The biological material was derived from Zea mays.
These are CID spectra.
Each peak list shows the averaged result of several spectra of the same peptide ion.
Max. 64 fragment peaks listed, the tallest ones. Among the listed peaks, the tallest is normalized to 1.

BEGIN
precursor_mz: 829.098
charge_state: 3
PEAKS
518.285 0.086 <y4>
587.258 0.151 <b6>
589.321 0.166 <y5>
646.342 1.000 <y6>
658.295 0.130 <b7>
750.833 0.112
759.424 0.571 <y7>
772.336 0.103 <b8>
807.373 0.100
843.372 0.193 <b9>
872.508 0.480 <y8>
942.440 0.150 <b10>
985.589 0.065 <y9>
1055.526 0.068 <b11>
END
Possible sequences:
#1 AEATDVANAVLDGTDGILLGAETLR (prob. 99%)
Chemical formula: C105H177N29O40
Calculated mass: 2484.2708 Da
Intensity explained: 94%
Cleavages seen: 12 of 24
Residues whose order the peaks leave open: A1-V6, D12-G16, E22-R25